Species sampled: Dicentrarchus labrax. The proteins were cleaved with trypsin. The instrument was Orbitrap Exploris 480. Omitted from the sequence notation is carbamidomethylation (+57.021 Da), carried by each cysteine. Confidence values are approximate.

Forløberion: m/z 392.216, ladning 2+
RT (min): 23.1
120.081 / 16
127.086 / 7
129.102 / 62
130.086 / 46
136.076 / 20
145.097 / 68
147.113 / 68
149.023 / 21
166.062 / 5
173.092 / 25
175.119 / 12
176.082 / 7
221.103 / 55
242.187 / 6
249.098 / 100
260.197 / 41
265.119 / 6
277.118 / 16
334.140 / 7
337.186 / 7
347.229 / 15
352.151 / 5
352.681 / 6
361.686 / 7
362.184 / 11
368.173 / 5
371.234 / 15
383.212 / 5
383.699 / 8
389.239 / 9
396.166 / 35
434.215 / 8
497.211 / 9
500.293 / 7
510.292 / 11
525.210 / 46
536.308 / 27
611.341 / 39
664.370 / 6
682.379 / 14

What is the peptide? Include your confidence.
* TATYSLK, 99%

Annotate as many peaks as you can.
y1+ 147.113, y2+ 260.197, y3+ 347.229, y4+ 510.292, y5+ 611.341, y6+ 682.379, b2+ 173.092, y1-H2O+ 129.102, y1-NH3+ 130.086, y2-H2O+ 242.187, y6-H2O+ 664.370, a2+ 145.097, parent-H2O++ 383.212, parent-NH3++ 383.699, int TY 265.119, int TYS-H2O 334.140, int TYS 352.151, immonium Y 136.076

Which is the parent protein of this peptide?
Fibrinogen C-terminal domain-containing protein (fga, A0A8C4DM08), residues 679 to 685; the same sequence is also encoded elsewhere (other genes: 1).

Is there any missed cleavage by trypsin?
Zero.

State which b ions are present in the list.
b2.

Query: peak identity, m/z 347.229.
At m/z 347.229 the ion is y3+, which denotes the last 3 residues (SLK), charge 1+.